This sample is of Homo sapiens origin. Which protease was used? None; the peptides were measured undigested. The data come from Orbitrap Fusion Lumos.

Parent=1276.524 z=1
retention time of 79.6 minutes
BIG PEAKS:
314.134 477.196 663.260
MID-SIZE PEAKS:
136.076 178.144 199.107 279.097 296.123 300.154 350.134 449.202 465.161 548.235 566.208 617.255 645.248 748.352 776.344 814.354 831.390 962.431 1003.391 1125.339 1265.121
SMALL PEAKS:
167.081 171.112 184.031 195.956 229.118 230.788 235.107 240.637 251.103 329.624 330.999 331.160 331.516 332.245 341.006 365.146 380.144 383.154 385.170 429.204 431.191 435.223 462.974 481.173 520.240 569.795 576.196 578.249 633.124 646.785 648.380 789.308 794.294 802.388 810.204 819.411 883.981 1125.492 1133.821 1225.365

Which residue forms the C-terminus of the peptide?
Y, that is, tyrosine.

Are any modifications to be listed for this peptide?
None to report.

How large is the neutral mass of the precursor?
(m/z − 1.00728) × 1 = 1275.517 Da.

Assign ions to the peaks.
199.107 = b2, 314.134 = b3, 477.196 = b4, 548.235 = b5, 663.260 = b6, 776.344 = b7, 645.248 = b6-18, 171.112 = a2, 449.202 = a4, 520.240 = a5, 748.352 = a7, 229.118 = internal DI, 235.107 = internal YA, 251.103 = internal DY-28, 279.097 = internal DY, 300.154 = internal ADI, 350.134 = internal DYA, 380.144 = internal TDY, 465.161 = internal DYAD, 136.076 = immonium Y

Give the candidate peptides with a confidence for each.
- PTDYADIMMGY 99%

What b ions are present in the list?
b2, b3, b4, b5, b6 and b7.

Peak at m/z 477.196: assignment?
m/z 477.196 represents b4, namely the first 4 residues (PTDY), charge 1+.

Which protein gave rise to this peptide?
Zinc finger CCCH domain-containing protein 7B (ZC3H7B, Q9UGR2), residues 832 to 842.